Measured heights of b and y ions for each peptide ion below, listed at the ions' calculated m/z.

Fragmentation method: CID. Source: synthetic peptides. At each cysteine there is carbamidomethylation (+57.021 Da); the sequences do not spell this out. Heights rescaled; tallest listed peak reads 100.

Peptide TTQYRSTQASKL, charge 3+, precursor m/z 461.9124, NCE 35
647.3723 (3.0) = y6
641.8411 (6.0) = y11 2+
626.8177 (3.0) = b11 2+
591.3173 (100.0) = y10 2+
546.3246 (3.0) = y5
527.2880 (15.0) = y9 2+
519.2542 (1.0) = b9 2+
483.7356 (2.0) = b8 2+
445.7563 (5.0) = y8 2+
419.7063 (4.0) = b7 2+
418.2660 (10.0) = y4
369.1825 (2.0) = b6 2+
347.2289 (2.0) = y3
331.1612 (2.0) = b3
325.6665 (2.0) = b5 2+
203.1026 (10.0) = b2

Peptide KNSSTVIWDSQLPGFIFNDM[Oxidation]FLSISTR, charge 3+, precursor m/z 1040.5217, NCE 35
1773.9170 (2.0) = b16
1760.8677 (9.0) = y15
1663.8148 (1.0) = y14
1660.8330 (2.0) = b15
1459.7250 (8.0) = y12
1439.2100 (1.0) = y25 2+
1422.6993 (4.0) = b25 2+
1379.1832 (11.0) = b24 2+
1359.6903 (42.0) = b12
1346.6409 (20.0) = y11
1322.6412 (8.0) = b23 2+
1301.6542 (2.0) = y22 2+
1279.1252 (14.0) = b22 2+
1252.1200 (7.0) = y21 2+
1246.6062 (11.0) = b11
1222.5833 (4.0) = b21 2+
1199.5725 (15.0) = y10
1195.5779 (19.0) = y20 2+
1149.0490 (2.0) = b20 2+
1118.5476 (2.0) = b10
1102.5382 (4.0) = y19 2+
1085.5295 (9.0) = y9
1075.5312 (3.0) = b19 2+
1031.5156 (9.0) = b9
1018.0178 (6.0) = b18 2+
1001.5088 (4.0) = y17 2+
970.5026 (7.0) = y8
960.9963 (5.0) = b17 2+
937.4795 (21.0) = y16 2+
916.4887 (9.0) = b8
887.4622 (8.0) = b16 2+
880.9374 (100.0) = y15 2+
832.4111 (4.0) = y14 2+
830.9201 (5.0) = b15 2+
823.4672 (5.0) = y7
803.9003 (2.0) = y13 2+
757.3859 (1.0) = b14 2+
730.4094 (16.0) = b7
728.8752 (1.0) = b13 2+
680.3488 (4.0) = b12 2+
676.3988 (9.0) = y6
673.8241 (4.0) = y11 2+
617.3253 (6.0) = b6
600.2899 (2.0) = y10 2+
563.3148 (18.0) = y5
476.2827 (4.0) = y4
363.1987 (14.0) = y3

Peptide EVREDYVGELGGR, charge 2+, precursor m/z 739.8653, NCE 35
1304.6117 (2.1) = b12
1190.5688 (3.2) = b10
1094.5112 (6.3) = y10
1077.4847 (12.6) = b9
965.4687 (6.3) = y9
948.4421 (4.2) = b8
891.4207 (3.2) = b7
850.4418 (40.0) = y8
792.3522 (2.1) = b6
687.3784 (6.3) = y7
675.3441 (100.0) = y12 2+
629.2889 (28.4) = b5
625.8098 (2.1) = y11 2+
588.3100 (9.5) = y6
531.2885 (2.1) = y5
514.2620 (2.1) = b4
402.2459 (14.7) = y4
385.2194 (4.2) = b3
289.1619 (1.1) = y3

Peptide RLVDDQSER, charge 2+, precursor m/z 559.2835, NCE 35
961.4585 (14.0) = y8
943.4479 (24.0) = b8
848.3745 (8.0) = y7
814.4053 (7.0) = b7
749.3060 (7.0) = y6
727.3734 (8.0) = b6
634.2791 (76.0) = y5
599.3148 (100.0) = b5
519.2521 (98.0) = y4
484.2878 (88.0) = b4
472.2276 (2.0) = b8 2+
391.1936 (3.0) = y3
369.2609 (5.0) = b3
304.1616 (1.0) = y2
270.1924 (2.0) = b2
175.1190 (8.0) = y1

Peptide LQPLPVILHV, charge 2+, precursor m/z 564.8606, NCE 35
887.5713 (100.0) = y8
677.4344 (6.0) = y6
508.3186 (1.0) = y9 2+
506.3211 (11.0) = b9 2+
452.2867 (4.0) = b4
444.2893 (22.0) = y8 2+
242.1499 (34.0) = b2

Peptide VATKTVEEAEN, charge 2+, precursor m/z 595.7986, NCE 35
1058.5364 (100.0) = b10
1020.4844 (13.0) = y9
929.4938 (47.0) = b9
919.4367 (5.0) = y8
858.4567 (46.0) = b8
791.3417 (9.0) = y7
729.4141 (48.0) = b7
690.2941 (5.0) = y6
600.3715 (4.0) = b6
546.2644 (4.0) = y10 2+
529.7719 (84.0) = b10 2+
510.7458 (17.0) = y9 2+
501.3031 (11.0) = b5
465.2505 (10.0) = b9 2+
462.1831 (32.0) = y4
460.2220 (1.0) = y8 2+
429.7320 (3.0) = b8 2+
400.2554 (5.0) = b4
333.1405 (18.0) = y3
300.6894 (2.0) = b6 2+
272.1605 (4.0) = b3
262.1034 (12.0) = y2
171.1128 (1.0) = b2

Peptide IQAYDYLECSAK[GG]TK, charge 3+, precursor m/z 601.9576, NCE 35
1050.5248 (2.0) = y8
996.4673 (5.0) = b8
937.4407 (11.0) = y7
867.4247 (9.0) = b7
845.8907 (9.0) = y13 2+
829.3799 (2.0) = b13 2+
808.3982 (23.0) = y6
781.8614 (100.0) = y12 2+
754.3406 (16.0) = b6
746.3428 (12.0) = y11 2+
664.8112 (5.0) = y10 2+
648.3675 (18.0) = y5
607.2977 (1.0) = y9 2+
591.2773 (6.0) = b5
561.3355 (13.0) = y4
525.7661 (5.0) = y8 2+
490.2984 (13.0) = y3
476.2504 (2.0) = b4
469.2240 (6.0) = y7 2+
404.7027 (12.0) = y6 2+
324.6874 (1.0) = y5 2+
313.1870 (4.0) = b3
248.1605 (5.0) = y2
242.1499 (15.0) = b2

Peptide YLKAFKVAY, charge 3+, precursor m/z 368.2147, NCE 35
698.3872 (11.0) = y6
627.3501 (4.0) = y5
623.3552 (3.0) = b5
480.2816 (11.0) = y4
476.2867 (4.0) = b4
470.2867 (100.0) = y8 2+
461.2815 (21.0) = b8 2+
425.7629 (4.0) = b7 2+
413.7447 (74.0) = y7 2+
405.2496 (8.0) = b3
352.1867 (2.0) = y3
349.6972 (4.0) = y6 2+
314.1787 (5.0) = y5 2+
312.1812 (2.0) = b5 2+
277.1547 (12.0) = b2
253.1183 (5.0) = y2
238.6470 (1.0) = b4 2+
182.0812 (29.0) = y1

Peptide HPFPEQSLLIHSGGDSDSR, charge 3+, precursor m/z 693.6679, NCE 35
1162.6255 (12.0) = b10
1143.5389 (2.7) = y11
1049.5415 (8.0) = b9
1030.4548 (8.0) = y10
971.4687 (36.0) = y18 2+
936.4574 (5.3) = b8
922.9423 (100.0) = y17 2+
917.3708 (30.7) = y9
909.4263 (88.0) = b17 2+
851.9128 (2.7) = b16 2+
849.4081 (98.7) = y16 2+
823.3734 (1.3) = b7
808.3968 (12.0) = b15 2+
800.8817 (2.7) = y15 2+
780.3118 (44.0) = y8
750.8834 (2.7) = b14 2+
736.3413 (4.0) = b6
672.3311 (2.7) = y13 2+
650.3458 (20.0) = b11 2+
636.2584 (6.7) = y6
608.2827 (2.7) = b5
581.8164 (2.7) = b10 2+
579.2369 (1.3) = y5
572.2731 (8.0) = y11 2+
525.2744 (4.0) = b9 2+
515.7311 (10.7) = y10 2+
468.7323 (2.7) = b8 2+
464.2100 (14.7) = y4
459.1890 (24.0) = y9 2+
382.1874 (2.7) = b3
262.1510 (61.3) = y2
235.1190 (17.3) = b2

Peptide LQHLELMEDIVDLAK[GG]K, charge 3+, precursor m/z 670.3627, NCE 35
1436.7090 (2.0) = b12
1321.6820 (2.0) = b11
1222.6136 (11.0) = b10
1144.6208 (2.0) = y9
1109.5295 (28.0) = b9
1015.5782 (7.0) = y8
994.5026 (8.0) = b8
948.4984 (9.0) = y15 2+
931.9877 (12.0) = b15 2+
900.5513 (8.0) = y7
884.4691 (29.0) = y14 2+
865.4600 (11.0) = b7
815.9396 (13.0) = y13 2+
810.9187 (2.0) = b14 2+
787.4672 (80.0) = y6
775.4001 (11.0) = b13 2+
759.3976 (8.0) = y12 2+
734.4196 (10.0) = b6
718.8582 (17.0) = b12 2+
694.8763 (4.0) = y11 2+
688.3988 (100.0) = y5
661.3447 (5.0) = b11 2+
638.3343 (8.0) = y10 2+
621.3355 (11.0) = b5
611.8105 (30.0) = b10 2+
573.3719 (40.0) = y4
555.2684 (76.0) = b9 2+
508.2928 (7.0) = y8 2+
497.7549 (7.0) = b8 2+
492.2929 (5.0) = b4
460.2878 (43.0) = y3
450.7793 (6.0) = y7 2+
433.2336 (2.0) = b7 2+
394.2372 (11.0) = y6 2+
389.2507 (19.0) = y2
379.2088 (5.0) = b3
344.7030 (1.0) = y5 2+
287.1896 (1.0) = y4 2+
242.1499 (4.0) = b2

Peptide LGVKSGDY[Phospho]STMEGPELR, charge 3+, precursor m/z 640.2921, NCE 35
1219.5065 (5.0) = b11
1088.4659 (12.0) = b10
1019.4826 (1.0) = y9
987.4183 (6.0) = b9
932.4506 (4.0) = y8
903.3924 (5.0) = y16 2+
900.3863 (5.0) = b8
874.8817 (6.0) = y15 2+
872.8786 (7.0) = b16 2+
831.4029 (27.0) = y7
825.3475 (3.0) = y14 2+
816.3366 (6.0) = b15 2+
761.3000 (5.0) = y13 2+
751.8153 (3.0) = b14 2+
717.7840 (3.0) = y12 2+
703.2889 (53.0) = b13 2+
700.3624 (59.0) = y6
689.2733 (4.0) = y11 2+
674.7782 (84.0) = b12 2+
657.3566 (8.0) = b7
631.7598 (100.0) = y10 2+
610.2569 (23.0) = b11 2+
571.3198 (88.0) = y5
544.7366 (14.0) = b10 2+
542.3297 (3.0) = b6
514.2984 (40.0) = y4
510.2449 (4.0) = y9 2+
494.2128 (4.0) = b9 2+
485.3082 (4.0) = b5
466.7289 (4.0) = y8 2+
450.6968 (2.0) = b8 2+
417.2456 (3.0) = y3
416.2051 (11.0) = y7 2+
398.2762 (2.0) = b4
350.6848 (3.0) = y6 2+
288.2030 (5.0) = y2
286.1635 (1.0) = y5 2+
271.6685 (1.0) = b6 2+
270.1812 (1.0) = b3
257.6528 (3.0) = y4 2+
243.1577 (2.0) = b5 2+

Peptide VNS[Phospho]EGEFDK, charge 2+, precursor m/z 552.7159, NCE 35
1005.3561 (40.0) = y8
958.3190 (17.0) = b8
891.3132 (100.0) = y7
843.2921 (5.0) = b7
724.3148 (39.0) = y6
696.2236 (5.0) = b6
595.2722 (90.0) = y5
567.1810 (1.0) = b5
538.2507 (13.0) = y4
510.1596 (13.0) = b4
503.1817 (80.0) = y8 2+
446.1602 (3.0) = y7 2+
409.2082 (71.0) = y3
381.1170 (16.0) = b3
262.1397 (23.0) = y2
214.1186 (60.0) = b2

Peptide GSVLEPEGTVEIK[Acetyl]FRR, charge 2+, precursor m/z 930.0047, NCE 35
1684.8905 (6.0) = b15
1502.7961 (1.0) = y12
1373.7535 (8.0) = y11
1147.6582 (6.0) = y9
1098.5314 (2.0) = b11
901.4940 (5.0) = y15 2+
890.5207 (3.0) = y6
870.4203 (1.0) = b9
857.9780 (4.0) = y14 2+
808.4437 (6.0) = y13 2+
761.4781 (11.0) = y5
751.9017 (3.0) = y12 2+
712.3512 (1.0) = b7
687.3804 (100.0) = y11 2+
648.3940 (3.0) = y4
638.8541 (2.0) = y10 2+
574.3328 (34.0) = y9 2+
486.2558 (1.0) = b5
478.2885 (2.0) = y3
357.2133 (1.0) = b4